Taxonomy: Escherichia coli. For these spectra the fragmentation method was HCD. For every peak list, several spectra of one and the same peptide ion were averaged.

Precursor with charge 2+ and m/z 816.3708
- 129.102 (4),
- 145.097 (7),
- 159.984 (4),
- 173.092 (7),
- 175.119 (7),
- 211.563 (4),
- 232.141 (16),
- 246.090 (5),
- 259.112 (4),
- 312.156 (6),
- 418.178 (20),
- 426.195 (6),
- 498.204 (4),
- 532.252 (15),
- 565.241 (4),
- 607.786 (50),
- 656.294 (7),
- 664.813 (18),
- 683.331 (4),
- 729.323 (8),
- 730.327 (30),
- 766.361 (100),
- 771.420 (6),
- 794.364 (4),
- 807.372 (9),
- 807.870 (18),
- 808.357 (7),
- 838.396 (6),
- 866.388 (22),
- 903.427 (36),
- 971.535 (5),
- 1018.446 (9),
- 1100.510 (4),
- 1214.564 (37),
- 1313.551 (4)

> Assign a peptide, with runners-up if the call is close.
TAMNPVDHPHGGGEGR, 99%

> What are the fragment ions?
m/z 145.097: a2
m/z 173.092: b2
m/z 175.119: y1
m/z 232.141: y2
m/z 246.090: int MN
m/z 312.156: int PVD
m/z 418.178: b4
m/z 426.195: int NPVD
m/z 498.204: b5-NH3
m/z 532.252: y6
m/z 607.786: b12++
m/z 656.294: y13-NH3++
m/z 664.813: y13++
m/z 683.331: int PVDHPH
m/z 729.323: b7
m/z 730.327: y14++
m/z 766.361: y8
m/z 807.372: precursor-H2O++
m/z 807.870: precursor-NH3++
m/z 838.396: a8
m/z 866.388: b8
m/z 903.427: y9
m/z 1018.446: y10
m/z 1100.510: b10
m/z 1214.564: b12

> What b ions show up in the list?
b2, b4, b7, b8, b10 and b12.